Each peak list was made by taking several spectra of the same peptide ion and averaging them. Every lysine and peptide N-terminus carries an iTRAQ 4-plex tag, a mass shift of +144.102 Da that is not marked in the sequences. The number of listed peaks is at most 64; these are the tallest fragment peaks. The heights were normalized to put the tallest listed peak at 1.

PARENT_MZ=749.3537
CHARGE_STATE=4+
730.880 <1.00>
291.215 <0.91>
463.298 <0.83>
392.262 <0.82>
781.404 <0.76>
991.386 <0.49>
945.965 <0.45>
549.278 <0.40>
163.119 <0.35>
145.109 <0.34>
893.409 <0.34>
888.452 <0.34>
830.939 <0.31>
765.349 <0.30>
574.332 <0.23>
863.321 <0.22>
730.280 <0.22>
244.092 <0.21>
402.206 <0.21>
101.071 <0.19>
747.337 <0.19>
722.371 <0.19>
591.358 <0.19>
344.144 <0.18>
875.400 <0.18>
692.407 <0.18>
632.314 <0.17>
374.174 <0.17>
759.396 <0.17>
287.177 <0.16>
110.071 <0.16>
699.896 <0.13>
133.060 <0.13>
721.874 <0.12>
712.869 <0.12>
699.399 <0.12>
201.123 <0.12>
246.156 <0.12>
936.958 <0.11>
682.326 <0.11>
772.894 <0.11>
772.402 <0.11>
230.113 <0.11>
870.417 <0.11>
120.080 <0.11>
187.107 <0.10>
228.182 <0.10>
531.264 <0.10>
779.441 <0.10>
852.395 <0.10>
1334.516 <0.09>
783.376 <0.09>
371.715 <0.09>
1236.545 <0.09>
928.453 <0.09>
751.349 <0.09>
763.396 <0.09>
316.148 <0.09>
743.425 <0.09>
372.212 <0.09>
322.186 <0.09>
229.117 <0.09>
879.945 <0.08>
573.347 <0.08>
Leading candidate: TS(ph)SFTDQLDDVTPNRENASTQATK (low, 50%); or TSS(ph)FTDQLDDVTPNRENASTQATK (low, 45%)
Positional isomers that this scan does not fully resolve.
Protein: Golgin subfamily A member 4 (Golga4, Q91VW5)
Protein positions: 39-62
Ions assigned (first sequence): 291.215 = y1+, 392.262 = y2+, 463.298 = y3+, 591.358 = y4+, 692.407 = y5+, 779.441 = y6+, 730.880 = y12++, 781.404 = y13++, 830.939 = y14++, 888.452 = y15++, 945.965 = y16++, 246.156 = b1+, 863.321 = b6+, 991.386 = b7+, 1334.516 = b10+, 573.347 = y4-H2O+, 574.332 = y4-NH3+, 287.177 = y4-H2O++, 721.874 = y12-H2O++, 722.371 = y12-NH3++, 772.402 = y13-H2O++, 772.894 = y13-NH3++, 879.945 = y15-NH3++, 936.958 = y16-H2O++, 402.206 = b3-H3PO4+, 549.278 = b4-H3PO4+, 765.349 = b6-H3PO4+, 893.409 = b7-H3PO4+, 1236.545 = b10-H3PO4+, 201.123 = internal VT, 229.117 = internal LD, 230.113 = internal TQ, 244.092 = internal DQ, 316.148 = internal DVT, 344.144 = internal LDD, 682.326 = internal PNRENA, 101.071 = Imm-Q, 120.080 = Imm-F, 145.109 = tag ion

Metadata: Derived from Mus musculus. Peptide fragmentation: HCD.